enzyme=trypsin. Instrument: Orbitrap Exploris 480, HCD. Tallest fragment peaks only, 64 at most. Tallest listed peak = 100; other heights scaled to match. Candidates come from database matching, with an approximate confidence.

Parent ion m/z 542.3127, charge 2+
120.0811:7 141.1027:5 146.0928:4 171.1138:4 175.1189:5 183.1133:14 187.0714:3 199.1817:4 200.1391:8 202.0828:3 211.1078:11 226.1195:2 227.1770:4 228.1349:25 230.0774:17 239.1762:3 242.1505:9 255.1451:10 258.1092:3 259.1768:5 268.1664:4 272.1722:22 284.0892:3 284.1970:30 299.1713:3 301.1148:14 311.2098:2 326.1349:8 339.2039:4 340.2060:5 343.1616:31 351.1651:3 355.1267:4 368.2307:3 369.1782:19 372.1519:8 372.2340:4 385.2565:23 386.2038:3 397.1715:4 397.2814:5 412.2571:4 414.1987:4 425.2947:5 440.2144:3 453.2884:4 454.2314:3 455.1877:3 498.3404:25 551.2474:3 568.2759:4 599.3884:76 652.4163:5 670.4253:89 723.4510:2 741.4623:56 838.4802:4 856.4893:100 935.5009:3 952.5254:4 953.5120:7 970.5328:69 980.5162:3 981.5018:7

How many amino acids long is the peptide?
Its length is 10 residues.

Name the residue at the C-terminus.
Arginine, symbol R.

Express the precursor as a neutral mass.
Applying (m/z − 1.00728) × 2 yields 1082.611 Da.

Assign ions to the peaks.
175.1189 y1, 272.1722 y2, 385.2565 y3, 498.3404 y4, 599.3884 y5, 670.4253 y6, 741.4623 y7, 856.4893 y8, 970.5328 y9, 228.1349 b2, 343.1616 b3, 414.1987 b4, 255.1451 y2-NH3, 368.2307 y3-NH3, 652.4163 y6-H2O, 723.4510 y7-H2O, 838.4802 y8-H2O, 952.5254 y9-H2O, 953.5120 y9-NH3, 211.1078 b2-NH3, 326.1349 b3-NH3, 397.1715 b4-NH3, 568.2759 b6-H2O, 200.1391 a2, 386.2038 a4, 187.0714 int(DA), 199.1817 int(IL-CO), 202.0828 int(ND-CO), 227.1770 int(IL), 230.0774 int(ND), 258.1092 int(DAA), 301.1148 int(NDA), 372.1519 int(NDAA)

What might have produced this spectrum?
INDAATILPR - 0.99

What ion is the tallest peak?
At m/z 856.4893: y8, corresponding to the last 8 residues (DAATILPR), charge 1+.

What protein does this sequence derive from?
Vitellogenin 2 (vtg2, Q1MTC4), residues 651 to 660 (not unique: other genes encoding it, 6).